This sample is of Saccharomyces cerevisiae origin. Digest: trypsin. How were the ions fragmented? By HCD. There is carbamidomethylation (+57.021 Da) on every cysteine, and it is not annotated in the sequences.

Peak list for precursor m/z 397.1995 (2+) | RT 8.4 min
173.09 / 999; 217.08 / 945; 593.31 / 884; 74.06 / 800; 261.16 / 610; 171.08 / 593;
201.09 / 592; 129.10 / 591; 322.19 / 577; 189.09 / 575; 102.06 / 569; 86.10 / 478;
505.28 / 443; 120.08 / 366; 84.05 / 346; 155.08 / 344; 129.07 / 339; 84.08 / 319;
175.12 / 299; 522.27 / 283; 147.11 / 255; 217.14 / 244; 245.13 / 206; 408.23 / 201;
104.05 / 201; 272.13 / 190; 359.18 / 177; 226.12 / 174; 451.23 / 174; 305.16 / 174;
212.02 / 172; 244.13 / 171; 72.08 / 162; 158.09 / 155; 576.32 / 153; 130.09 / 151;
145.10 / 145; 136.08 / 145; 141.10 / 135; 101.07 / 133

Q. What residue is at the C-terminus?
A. The residue is arginine (R).

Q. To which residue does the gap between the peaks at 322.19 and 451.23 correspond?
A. The peaks are 129.04 apart, matching glutamate (E) with residue mass 129.04.

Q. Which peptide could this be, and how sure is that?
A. AEAAEFR (99%)

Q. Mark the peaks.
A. 84.05 (E-H2O immonium) | 102.06 (E immonium) | 120.08 (F immonium) | 158.09 (y1-NH3) | 173.09 (a2) | 175.12 (y1) | 201.09 (b2) | 244.13 (a3) | 272.13 (b3) | 305.16 (y2-NH3) | 322.19 (y2) | 451.23 (y3) | 522.27 (y4) | 593.31 (y5)